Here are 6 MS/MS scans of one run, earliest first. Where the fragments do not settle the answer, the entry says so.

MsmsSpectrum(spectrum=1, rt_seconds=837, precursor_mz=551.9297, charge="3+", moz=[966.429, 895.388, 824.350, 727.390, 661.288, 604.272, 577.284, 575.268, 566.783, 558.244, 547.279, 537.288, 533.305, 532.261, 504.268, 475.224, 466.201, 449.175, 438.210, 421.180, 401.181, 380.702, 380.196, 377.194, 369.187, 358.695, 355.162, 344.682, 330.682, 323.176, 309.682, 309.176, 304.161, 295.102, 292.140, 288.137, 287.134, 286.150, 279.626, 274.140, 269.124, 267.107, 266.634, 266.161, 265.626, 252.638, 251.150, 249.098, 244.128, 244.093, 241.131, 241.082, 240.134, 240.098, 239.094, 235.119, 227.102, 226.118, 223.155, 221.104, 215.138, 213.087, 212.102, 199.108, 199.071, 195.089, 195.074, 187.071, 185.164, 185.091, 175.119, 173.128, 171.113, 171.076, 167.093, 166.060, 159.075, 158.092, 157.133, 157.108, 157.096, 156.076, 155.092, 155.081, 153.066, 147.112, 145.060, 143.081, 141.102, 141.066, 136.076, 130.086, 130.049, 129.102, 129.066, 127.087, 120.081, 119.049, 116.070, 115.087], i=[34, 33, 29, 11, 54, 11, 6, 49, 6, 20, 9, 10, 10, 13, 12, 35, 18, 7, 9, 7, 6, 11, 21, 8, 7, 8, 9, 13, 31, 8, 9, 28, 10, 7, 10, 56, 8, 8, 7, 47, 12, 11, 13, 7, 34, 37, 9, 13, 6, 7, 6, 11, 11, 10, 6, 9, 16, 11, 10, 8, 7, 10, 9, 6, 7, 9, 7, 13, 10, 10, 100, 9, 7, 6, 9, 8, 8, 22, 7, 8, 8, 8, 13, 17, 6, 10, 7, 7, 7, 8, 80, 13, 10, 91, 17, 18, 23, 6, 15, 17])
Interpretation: [+43.0058]-HKEHIAAYGEGNER
How sure: 45%
Other contenders: HK[+43.0058]EHIAAYGEGNER (confidence 35%)
Too few site-determining ions to place the modification firmly.
Peak assignments, assuming the first: 136.08 -> Y immonium, 157.11 -> y1-H2O, 158.09 -> y1-NH3, 175.12 -> y1, 244.09 -> int(GEG), 279.63 -> b4-NH3^2, 286.15 -> y2-H2O, 287.13 -> y2-NH3, 288.14 -> b4^2, 292.14 -> b2-NH3, 304.16 -> y2, 344.68 -> b5^2, 380.20 -> b6^2, 401.18 -> y3-NH3, 421.18 -> b3-NH3, 438.21 -> b3, 475.22 -> y4, 558.24 -> b4-NH3, 575.27 -> b4, 604.27 -> y5, 661.29 -> y6, 824.35 -> y7, 895.39 -> y8, 966.43 -> y9

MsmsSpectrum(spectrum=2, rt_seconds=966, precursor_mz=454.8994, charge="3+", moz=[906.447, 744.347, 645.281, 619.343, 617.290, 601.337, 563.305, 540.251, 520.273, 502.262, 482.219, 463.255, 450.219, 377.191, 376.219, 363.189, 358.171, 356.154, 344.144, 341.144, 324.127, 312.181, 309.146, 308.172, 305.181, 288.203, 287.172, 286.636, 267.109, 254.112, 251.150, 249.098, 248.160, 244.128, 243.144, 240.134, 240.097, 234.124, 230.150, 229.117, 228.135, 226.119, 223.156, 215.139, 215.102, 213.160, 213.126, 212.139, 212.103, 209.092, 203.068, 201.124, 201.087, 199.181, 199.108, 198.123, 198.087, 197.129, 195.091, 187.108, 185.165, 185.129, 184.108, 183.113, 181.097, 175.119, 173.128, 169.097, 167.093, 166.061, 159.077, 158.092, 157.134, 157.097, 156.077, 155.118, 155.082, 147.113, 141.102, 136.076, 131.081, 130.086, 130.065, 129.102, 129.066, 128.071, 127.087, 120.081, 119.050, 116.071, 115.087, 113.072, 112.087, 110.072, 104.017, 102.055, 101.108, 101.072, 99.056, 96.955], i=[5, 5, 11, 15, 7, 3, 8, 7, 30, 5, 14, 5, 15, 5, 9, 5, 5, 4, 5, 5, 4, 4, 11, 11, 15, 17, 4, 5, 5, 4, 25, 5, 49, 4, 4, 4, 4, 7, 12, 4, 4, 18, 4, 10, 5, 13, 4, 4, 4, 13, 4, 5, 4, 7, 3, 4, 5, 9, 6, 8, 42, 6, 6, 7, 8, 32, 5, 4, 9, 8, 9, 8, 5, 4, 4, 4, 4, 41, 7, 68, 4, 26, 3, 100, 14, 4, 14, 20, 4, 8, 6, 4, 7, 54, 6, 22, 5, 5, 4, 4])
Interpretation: LHGC[+71.0371]YVVGSAGTK
How sure: 90%
Other contenders: nothing close
Peak assignments: 101.11 -> K immonium, 110.07 -> H immonium, 116.07 -> y2-NH3^2, 129.10 -> y1-H2O, 130.09 -> y1-NH3, 136.08 -> Y immonium, 147.11 -> y1, 223.16 -> a2, 226.12 -> int(VGS-H2O), 230.15 -> y2-H2O, 244.13 -> int(VGS), 248.16 -> y2, 251.15 -> b2, 287.17 -> y3-H2O, 305.18 -> y3, 308.17 -> b3, 376.22 -> y4, 463.26 -> y5, 482.22 -> b4, 502.26 -> y6-H2O, 520.27 -> y6, 617.29 -> a5, 619.34 -> y7, 645.28 -> b5, 744.35 -> b6

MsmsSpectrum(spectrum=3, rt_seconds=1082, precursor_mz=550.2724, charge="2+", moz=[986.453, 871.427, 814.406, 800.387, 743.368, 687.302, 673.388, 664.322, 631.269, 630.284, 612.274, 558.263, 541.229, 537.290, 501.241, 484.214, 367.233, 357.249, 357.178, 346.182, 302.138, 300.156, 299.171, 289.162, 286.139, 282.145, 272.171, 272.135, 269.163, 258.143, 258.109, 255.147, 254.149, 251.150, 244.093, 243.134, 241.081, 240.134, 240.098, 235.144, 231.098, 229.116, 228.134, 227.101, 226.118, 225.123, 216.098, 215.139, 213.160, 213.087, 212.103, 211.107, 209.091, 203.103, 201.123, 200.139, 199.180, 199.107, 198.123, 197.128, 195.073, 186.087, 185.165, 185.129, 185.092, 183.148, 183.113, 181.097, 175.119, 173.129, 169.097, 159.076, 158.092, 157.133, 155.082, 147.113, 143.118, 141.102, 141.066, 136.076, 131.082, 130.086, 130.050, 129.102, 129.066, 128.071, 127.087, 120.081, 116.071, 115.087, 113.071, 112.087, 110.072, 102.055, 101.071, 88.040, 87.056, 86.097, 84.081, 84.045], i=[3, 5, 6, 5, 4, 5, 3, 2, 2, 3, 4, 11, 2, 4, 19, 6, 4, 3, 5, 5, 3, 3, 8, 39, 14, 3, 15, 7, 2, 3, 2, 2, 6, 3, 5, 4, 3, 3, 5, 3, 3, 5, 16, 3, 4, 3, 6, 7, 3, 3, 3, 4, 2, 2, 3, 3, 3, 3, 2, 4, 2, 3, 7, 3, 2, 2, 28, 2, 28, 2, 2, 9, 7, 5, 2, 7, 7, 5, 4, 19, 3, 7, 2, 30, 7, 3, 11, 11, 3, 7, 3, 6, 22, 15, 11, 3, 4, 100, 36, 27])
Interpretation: LD[+57.0215]ALEPDNR
How sure: 60%
Other contenders: [+57.0215]-LDALEPDNR (confidence 10%)
Too few site-determining ions to place the modification firmly.
Peak assignments, assuming the first: 84.05 -> E-H2O immonium, 86.10 -> L/I immonium, 87.06 -> N immonium, 88.04 -> D immonium, 102.06 -> E immonium, 112.09 -> R-NH3 immonium, 158.09 -> y1-NH3, 175.12 -> y1, 258.14 -> a2, 272.14 -> y2-NH3, 286.14 -> b2, 289.16 -> y2, 357.18 -> b3, 484.21 -> y4-NH3, 501.24 -> y4, 612.27 -> y5-H2O, 630.28 -> y5, 743.37 -> y6, 814.41 -> y7, 986.45 -> y8

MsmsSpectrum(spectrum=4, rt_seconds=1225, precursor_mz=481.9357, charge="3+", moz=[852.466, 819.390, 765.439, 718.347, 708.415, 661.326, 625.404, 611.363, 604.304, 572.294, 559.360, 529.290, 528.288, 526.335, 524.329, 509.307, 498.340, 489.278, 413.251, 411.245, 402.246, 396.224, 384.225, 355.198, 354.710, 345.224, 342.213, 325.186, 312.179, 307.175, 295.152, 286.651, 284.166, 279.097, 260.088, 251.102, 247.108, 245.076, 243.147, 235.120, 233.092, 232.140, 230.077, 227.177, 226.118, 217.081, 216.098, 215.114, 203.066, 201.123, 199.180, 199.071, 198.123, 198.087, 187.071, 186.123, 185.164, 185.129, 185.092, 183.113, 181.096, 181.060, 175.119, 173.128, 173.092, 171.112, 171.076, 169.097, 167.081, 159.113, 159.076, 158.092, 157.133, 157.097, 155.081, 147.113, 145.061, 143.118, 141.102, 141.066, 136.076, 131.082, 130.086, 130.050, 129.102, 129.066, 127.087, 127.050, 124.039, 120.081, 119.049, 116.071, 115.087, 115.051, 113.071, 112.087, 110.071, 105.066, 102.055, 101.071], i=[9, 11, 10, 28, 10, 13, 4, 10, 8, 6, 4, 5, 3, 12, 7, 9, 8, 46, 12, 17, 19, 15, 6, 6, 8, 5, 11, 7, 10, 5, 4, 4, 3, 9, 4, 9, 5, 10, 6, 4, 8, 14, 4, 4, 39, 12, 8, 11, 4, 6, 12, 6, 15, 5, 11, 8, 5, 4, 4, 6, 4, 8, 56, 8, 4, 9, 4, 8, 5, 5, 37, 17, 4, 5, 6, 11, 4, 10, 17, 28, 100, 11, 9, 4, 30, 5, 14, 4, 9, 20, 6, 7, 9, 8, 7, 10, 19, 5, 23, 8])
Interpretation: [+57.0215]-GKVALVTGGDSGIGR
How sure: 75%
Other contenders: GK[+57.0215]VALVTGGDSGIGR (confidence 10%)
Too few site-determining ions to place the modification firmly.
Peak assignments, assuming the first: 112.09 -> R-NH3 immonium, 113.07 -> b2-H2O^2, 115.05 -> b1, 158.09 -> y1-NH3, 175.12 -> y1, 198.09 -> int(TGG-H2O), 198.12 -> b4-H2O^2, 215.11 -> y2-NH3, 216.10 -> int(TGG), 226.12 -> b2-NH3, 230.08 -> int(GGD), 232.14 -> y2, 243.15 -> b2, 260.09 -> int(GDS), 325.19 -> b3-NH3, 342.21 -> b3, 345.22 -> y3, 396.22 -> b4-NH3, 402.25 -> y4, 413.25 -> b4, 489.28 -> y5, 498.34 -> a5, 509.31 -> b5-NH3, 526.34 -> b5, 604.30 -> y6, 625.40 -> b6, 661.33 -> y7, 718.35 -> y8, 819.39 -> y9

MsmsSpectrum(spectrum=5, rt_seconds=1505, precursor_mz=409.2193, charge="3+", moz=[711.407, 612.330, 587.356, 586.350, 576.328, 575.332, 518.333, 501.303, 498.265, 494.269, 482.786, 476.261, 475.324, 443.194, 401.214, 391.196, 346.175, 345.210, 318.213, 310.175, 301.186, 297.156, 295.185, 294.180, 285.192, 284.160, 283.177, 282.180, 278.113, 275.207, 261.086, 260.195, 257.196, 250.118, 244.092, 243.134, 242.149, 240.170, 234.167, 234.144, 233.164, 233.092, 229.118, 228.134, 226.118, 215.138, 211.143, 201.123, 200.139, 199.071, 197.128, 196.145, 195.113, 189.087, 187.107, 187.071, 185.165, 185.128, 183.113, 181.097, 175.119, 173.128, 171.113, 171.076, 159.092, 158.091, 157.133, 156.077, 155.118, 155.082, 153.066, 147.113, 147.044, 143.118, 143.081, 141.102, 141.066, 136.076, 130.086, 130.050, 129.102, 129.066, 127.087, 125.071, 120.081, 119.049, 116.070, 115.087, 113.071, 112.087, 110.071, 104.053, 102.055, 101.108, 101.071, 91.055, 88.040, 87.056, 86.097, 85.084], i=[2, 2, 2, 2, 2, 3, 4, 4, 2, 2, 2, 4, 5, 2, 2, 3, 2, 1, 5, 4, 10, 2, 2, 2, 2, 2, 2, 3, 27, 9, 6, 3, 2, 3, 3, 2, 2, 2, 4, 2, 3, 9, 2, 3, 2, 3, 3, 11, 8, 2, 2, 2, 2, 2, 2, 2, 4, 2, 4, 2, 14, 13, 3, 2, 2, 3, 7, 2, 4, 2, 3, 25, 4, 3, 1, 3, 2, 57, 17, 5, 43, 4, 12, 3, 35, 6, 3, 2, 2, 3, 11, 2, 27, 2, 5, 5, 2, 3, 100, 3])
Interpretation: YNISTESIK[+43.0058]K
How sure: 85%
Other contenders: nothing close
Peak assignments: 86.10 -> L/I immonium, 87.06 -> N immonium, 101.11 -> K immonium, 102.06 -> E immonium, 129.10 -> y1-H2O, 130.09 -> y1-NH3, 136.08 -> Y immonium, 147.11 -> y1, 171.08 -> int(ST-H2O), 173.13 -> int(IS-CO), 183.11 -> int(IS-H2O), 189.09 -> int(ST), 200.14 -> int(NI-CO), 201.12 -> int(IS), 228.13 -> int(NI), 250.12 -> a2, 257.20 -> int(IK[+43.0058]-CO), 261.09 -> b2-NH3, 278.11 -> b2, 285.19 -> int(IK[+43.0058]), 301.19 -> y2-NH3, 318.21 -> y2, 391.20 -> b3, 501.30 -> y4-NH3, 518.33 -> y4

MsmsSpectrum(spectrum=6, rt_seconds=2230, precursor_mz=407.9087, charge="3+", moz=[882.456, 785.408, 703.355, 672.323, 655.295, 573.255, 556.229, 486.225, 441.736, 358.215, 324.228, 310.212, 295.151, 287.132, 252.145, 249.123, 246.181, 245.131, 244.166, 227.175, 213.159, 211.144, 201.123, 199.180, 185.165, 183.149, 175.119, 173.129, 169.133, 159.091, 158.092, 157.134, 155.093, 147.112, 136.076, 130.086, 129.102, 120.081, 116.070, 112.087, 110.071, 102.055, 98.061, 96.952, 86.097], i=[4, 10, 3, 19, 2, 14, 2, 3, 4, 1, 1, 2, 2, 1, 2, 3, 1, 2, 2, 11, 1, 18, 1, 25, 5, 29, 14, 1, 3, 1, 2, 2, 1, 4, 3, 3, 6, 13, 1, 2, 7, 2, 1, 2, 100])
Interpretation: LLLPLVSC[+71.0371]HR
How sure: 75%
Other contenders: nothing close
Peak assignments: 86.10 -> L/I immonium, 110.07 -> H immonium, 112.09 -> R-NH3 immonium, 158.09 -> y1-NH3, 175.12 -> y1, 183.15 -> int(LP-CO), 185.17 -> int(LV-CO), 199.18 -> a2, 211.14 -> int(LP), 213.16 -> int(LV), 227.18 -> b2, 287.13 -> y4^2, 295.15 -> y2-NH3, 310.21 -> int(PLV), 324.23 -> int(LLP), 441.74 -> y7^2, 486.23 -> y3, 556.23 -> y4-NH3, 573.26 -> y4, 655.30 -> y5-NH3, 672.32 -> y5, 785.41 -> y6, 882.46 -> y7

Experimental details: Enzyme used for proteolysis: trypsin. How were the ions fragmented? By HCD.